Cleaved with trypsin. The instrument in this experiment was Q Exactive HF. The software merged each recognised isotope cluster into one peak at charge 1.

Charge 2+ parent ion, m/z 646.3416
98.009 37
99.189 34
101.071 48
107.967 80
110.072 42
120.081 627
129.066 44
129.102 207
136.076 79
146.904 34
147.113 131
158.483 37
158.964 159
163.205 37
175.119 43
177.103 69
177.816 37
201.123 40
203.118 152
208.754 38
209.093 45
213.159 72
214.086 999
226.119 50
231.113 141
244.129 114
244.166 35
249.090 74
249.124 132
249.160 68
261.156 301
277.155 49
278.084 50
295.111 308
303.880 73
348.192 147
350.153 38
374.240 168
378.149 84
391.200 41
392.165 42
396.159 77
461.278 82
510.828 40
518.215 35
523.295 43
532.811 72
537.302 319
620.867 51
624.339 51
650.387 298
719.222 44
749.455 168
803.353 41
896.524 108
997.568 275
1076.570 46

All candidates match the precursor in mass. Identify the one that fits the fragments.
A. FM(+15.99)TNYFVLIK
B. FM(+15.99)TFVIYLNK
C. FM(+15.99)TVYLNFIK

Answer: B, FM(+15.99)TFVIYLNK. b and y ions with a match: 5 for A, 10 for B and 5 for C.

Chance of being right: 99%
What each peak is:
120.081  Imm-F
129.102  y1-H2O
136.076  Imm-Y
147.113  y1
213.159  internal VI
231.113  b2-CH4SO
244.129  y2-NH3
249.090  internal M(+15.99)T
249.124  internal TF
249.160  internal IY-CO
261.156  y2
277.155  internal IY
295.111  b2
348.192  internal TFV
374.240  y3
378.149  b3-H2O
391.200  internal YLN
396.159  b3
461.278  internal TFVI
523.295  internal FVIY
537.302  y4
650.387  y5
749.455  y6
896.524  y7
997.568  y8